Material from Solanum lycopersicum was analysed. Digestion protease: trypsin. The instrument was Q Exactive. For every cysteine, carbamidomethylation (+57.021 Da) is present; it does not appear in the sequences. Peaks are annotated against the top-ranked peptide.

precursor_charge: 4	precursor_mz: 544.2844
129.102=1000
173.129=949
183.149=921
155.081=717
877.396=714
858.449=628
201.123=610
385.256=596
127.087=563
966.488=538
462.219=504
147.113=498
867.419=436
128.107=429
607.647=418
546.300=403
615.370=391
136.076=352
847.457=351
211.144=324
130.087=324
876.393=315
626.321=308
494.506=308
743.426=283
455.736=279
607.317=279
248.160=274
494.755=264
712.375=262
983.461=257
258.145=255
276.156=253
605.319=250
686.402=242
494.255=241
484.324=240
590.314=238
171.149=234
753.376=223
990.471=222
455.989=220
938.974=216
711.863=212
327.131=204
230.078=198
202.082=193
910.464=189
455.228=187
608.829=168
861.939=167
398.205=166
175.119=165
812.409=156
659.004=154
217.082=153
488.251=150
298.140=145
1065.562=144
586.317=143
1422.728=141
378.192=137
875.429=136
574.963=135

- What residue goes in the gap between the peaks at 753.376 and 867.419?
  The peaks are 114.043 apart, matching asparagine (N) with residue mass 114.043.

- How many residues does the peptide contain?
  The peptide is 20 residues long.

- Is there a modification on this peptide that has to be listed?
  Yes, it bears oxidation on M10.

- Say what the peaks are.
  147.11 y1+; 276.16 y2+; 462.22 y4+; 590.31 y5+; 753.38 y6+; 867.42 y7+; 966.49 y8+; 1065.56 y9+; 1422.73 y12+; 711.86 y12++; 861.94 y15++; 574.96 y15+++; 910.46 y16++; 607.32 y16+++; 938.97 y17++; 626.32 y17+++; 494.26 y18++++; 201.12 b2+; 129.10 y1-H2O+; 130.09 y1-NH3+; 258.15 y2-H2O+; 173.13 a2+; 327.13 GPGD internal; 398.21 PGDK internal; 136.08 imm(Y); 494.51 y18++++ M+1; 494.76 y18++++ M+2; 607.65 y16+++ M+1

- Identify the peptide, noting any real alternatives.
  - VTPGPGDKPM(ox)IVVNYKGEEK (99%)